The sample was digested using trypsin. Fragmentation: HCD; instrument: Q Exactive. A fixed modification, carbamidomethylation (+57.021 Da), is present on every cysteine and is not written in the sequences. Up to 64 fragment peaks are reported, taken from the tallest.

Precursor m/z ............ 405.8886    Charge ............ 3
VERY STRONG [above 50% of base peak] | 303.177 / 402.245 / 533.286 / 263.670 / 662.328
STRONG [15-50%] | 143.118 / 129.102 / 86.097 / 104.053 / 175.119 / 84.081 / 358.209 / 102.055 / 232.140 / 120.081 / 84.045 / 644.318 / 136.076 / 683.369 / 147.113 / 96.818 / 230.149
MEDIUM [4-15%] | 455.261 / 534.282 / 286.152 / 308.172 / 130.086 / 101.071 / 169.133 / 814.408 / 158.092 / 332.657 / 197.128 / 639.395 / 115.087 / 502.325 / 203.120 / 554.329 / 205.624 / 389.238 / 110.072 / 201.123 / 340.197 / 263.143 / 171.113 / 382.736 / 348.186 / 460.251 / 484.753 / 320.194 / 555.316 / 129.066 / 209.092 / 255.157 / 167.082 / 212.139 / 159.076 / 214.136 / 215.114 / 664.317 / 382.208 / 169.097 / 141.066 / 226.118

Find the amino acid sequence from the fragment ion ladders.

Precursor m/z 405.8886, charge 3+, neutral mass 1214.644 Da.

Reading from the C-terminal end, the y series starts at water plus a proton (19.018):
y1 175.119: +156.101 = R
y2 232.140: +57.021 = G
y3 303.177: +71.037 = A
y4 402.245: +99.068 = V
y5 533.286: +131.041 = M
y6 662.328: +129.042 = E
From the final y ion to the whole peptide (MH+): 553.32 = an unassigned stretch

b ions, from the N-terminus, starting at a proton (1.007):
b2 230.149: +229.142 = a gap (could be K + T, in either order)
b3 358.209: +128.060 = Q
b4 455.261: +97.052 = P
b5 554.329: +99.068 = V
b6 683.369: +129.040 = E
b7 814.408: +131.039 = M

These singly charged ions give only part of the sequence: [229.142 Da]QPVEMVAGR.

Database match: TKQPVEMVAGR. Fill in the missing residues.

229.142 = TK (calculated 229.143)
Total: 1214.644 Da calculated, 1214.644 Da from the precursor.

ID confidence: confident, 99%
Ion assignments:
303.177	y3
402.245	y4
533.286	y5
662.328	y6
143.118	internal VA-CO
104.053	imm. M
175.119	y1
84.081	imm. K-NH3
358.209	b3
102.055	imm. E
232.140	y2
84.045	imm. E-H2O
644.318	y6-H2O
683.369	b6
230.149	b2
455.261	b4
286.152	y3-NH3
101.071	imm. Q
169.133	internal PV-CO
814.408	b7
158.092	y1-NH3
197.128	internal PV
554.329	b5
340.197	b3-H2O
171.113	internal VA
484.753	y9-H2O(2+)
129.066	internal AG
212.139	b2-H2O
215.114	y2-NH3
226.118	internal QP